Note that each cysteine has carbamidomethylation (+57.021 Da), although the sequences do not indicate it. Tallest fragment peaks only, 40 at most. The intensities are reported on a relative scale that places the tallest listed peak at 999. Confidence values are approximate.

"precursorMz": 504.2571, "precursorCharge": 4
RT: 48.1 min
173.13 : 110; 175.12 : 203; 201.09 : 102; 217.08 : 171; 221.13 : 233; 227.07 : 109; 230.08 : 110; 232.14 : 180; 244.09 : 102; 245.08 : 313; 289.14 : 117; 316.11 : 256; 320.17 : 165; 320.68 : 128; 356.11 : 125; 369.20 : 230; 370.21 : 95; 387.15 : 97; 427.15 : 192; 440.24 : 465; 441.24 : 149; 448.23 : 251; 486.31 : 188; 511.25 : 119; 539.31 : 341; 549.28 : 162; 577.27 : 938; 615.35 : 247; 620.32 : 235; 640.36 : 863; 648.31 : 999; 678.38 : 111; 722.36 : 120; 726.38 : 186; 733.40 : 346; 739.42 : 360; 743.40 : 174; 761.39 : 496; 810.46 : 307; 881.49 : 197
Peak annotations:
| m/z | ion |
|---|---|
| 175.12 | y1 |
| 232.14 | y2 |
| 369.20 | y3 |
| 440.24 | y4 |
| 539.31 | y5 |
| 640.36 | y6 |
| 320.68 | y6^2+ |
| 739.42 | y7 |
| 370.21 | y7^2+ |
| 810.46 | y8 |
| 881.49 | y9 |
| 441.24 | y9^2+ |
| 320.17 | b2 |
| 448.23 | b3 |
| 577.27 | b4 |
| 289.14 | b4^2+ |
| 648.31 | b5 |
| 761.39 | b6 |
| 549.28 | a4 |
| 620.32 | a5 |
| 733.40 | a6 |
| 201.09 | int EA |
| 217.08 | int DE-CO |
| 227.07 | int DE-H2O |
| 244.09 | int QD |
| 245.08 | int DE |
| 316.11 | int DEA |
| 387.15 | int DEAA |
Rank 1: RYQEALQDEAAVTVAHGR (0.99)
PTMs: none; Elemental formula: C85H136N28O29; Theoretical neutral mass: 2013.0028 Da; Intensity explained: 81%; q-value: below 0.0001; Protein match: Uncharacterized protein (Rmet_4721, Q1LE43); Position in protein: 112-129; Organism: Cupriavidus metallidurans; Neutral mass: 2012.999 Da; Order taken from the database: R1-Y2, Q7-E9

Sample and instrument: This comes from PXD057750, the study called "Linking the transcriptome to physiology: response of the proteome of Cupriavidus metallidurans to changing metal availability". The sample was taken from Cupriavidus metallidurans CH34. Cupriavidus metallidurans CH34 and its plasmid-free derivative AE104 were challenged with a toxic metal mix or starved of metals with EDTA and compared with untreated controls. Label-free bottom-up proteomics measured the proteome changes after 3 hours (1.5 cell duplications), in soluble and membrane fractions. Digestion enzyme: trypsin. Fragmentation: HCD; instrument: Orbitrap Exploris 480.